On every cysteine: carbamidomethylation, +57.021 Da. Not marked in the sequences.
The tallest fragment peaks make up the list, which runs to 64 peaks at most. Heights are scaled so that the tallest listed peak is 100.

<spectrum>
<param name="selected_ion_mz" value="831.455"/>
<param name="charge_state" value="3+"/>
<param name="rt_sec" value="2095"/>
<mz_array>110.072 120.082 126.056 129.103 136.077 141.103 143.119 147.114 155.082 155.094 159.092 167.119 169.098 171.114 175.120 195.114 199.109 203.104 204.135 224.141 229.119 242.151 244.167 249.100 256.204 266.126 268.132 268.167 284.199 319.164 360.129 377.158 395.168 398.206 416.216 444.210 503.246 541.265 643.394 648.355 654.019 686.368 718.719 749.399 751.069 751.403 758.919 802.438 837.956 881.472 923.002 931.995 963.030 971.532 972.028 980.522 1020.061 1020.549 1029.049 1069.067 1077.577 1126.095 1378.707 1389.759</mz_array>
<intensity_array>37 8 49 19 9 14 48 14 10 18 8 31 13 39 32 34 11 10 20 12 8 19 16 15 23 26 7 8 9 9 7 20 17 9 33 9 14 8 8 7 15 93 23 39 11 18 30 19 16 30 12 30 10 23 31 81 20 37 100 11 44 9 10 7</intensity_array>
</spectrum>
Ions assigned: [(749.40, "y(7)"), (758.92, "y(14) 2+"), (802.44, "y(15) 2+"), (837.96, "y(16) 2+"), (881.47, "y(17) 2+"), (932.00, "y(18) 2+"), (980.52, "y(19) 2+"), (1029.05, "y(20) 2+"), (1077.58, "y(21) 2+"), (1126.10, "y(22) 2+"), (751.07, "y(22) 3+"), (171.11, "b(2)"), (242.15, "b(3)"), (1069.07, "y(21)-NH3 2+"), (224.14, "b(3)-H2O"), (143.12, "a(2)"), (141.10, "int AP-CO"), (167.12, "int PP-CO"), (169.10, "int AP"), (195.11, "int PP"), (199.11, "int PT"), (444.21, "int PTSAS"), (541.27, "int PPTSAS"), (751.40, "y(22) 3+ iso1")]
Matches:
- GLAPPPPTSASPSLLSNRPPPPARD (probable, 90%)
Modified residues: none
Formula: C110H178N32O34
Bonds covered: 11 of 24
Organism: Homo sapiens
Specificity: one end was not made by the enzyme

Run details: The material is from Homo sapiens. Nuclear and cytoplasmic fractionation of HEK293T cells with a commercial kit; anti-SFPQ immunoprecipitation with protein G magnetic beads, elution by boiling in SDS buffer; LC-MS/MS on LTQ Orbitrap Elite. Experimental condition: strain: HEK293T; material: cytoplasmic fraction; extract: anti-SFPQ immunoprecipitation. Digested with trypsin. The peptide ions were fragmented by HCD; the mass spectrometer was LTQ Orbitrap Elite.